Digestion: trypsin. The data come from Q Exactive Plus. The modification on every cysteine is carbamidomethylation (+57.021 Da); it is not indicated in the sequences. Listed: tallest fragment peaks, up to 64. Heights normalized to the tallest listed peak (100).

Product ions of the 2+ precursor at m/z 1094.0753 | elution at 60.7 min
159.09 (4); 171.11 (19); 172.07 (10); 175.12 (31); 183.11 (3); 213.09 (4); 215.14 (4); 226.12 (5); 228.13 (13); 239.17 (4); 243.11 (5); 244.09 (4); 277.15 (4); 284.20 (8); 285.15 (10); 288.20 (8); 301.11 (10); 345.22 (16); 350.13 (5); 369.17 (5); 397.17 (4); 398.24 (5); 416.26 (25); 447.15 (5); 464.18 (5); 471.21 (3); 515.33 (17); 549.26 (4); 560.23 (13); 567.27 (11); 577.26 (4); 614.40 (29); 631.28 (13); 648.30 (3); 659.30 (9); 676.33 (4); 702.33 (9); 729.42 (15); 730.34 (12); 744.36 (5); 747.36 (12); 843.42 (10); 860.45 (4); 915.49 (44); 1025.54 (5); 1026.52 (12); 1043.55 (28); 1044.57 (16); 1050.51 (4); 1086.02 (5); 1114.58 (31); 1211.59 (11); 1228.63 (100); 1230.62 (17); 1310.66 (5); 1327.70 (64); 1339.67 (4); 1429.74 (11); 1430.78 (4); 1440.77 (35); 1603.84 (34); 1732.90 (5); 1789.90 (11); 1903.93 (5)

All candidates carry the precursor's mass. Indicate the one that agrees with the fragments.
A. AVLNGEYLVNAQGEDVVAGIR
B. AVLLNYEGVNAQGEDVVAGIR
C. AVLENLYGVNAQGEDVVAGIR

A

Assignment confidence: very strong
Identified fragments: y12 = 1228.63, y13 = 1327.70, y9 = 915.49, y14 = 1440.77, y15 = 1603.84, y1 = 175.12, y11 = 1114.58, y6 = 614.40, y10 = 1043.55, y4 = 416.26, b2 = 171.11, y5 = 515.33, y3 = 345.22, y7 = 729.42, internal LN = 228.13, b7 = 747.36, b7-NH3 = 730.34, y10-NH3 = 1026.52, b6-NH3 = 567.27, y12-NH3 = 1211.59, y17 = 1789.90, internal LNG = 285.15, b8-NH3 = 843.42, internal NGE = 301.11, internal NG = 172.07, y2 = 288.20, b3 = 284.20, internal NGEY = 464.18, y16 = 1732.90, y18 = 1903.93, y10-H2O = 1025.54, b4 = 398.24, y13-NH3 = 1310.66, internal GEY = 350.13, internal YL = 277.15, b8 = 860.45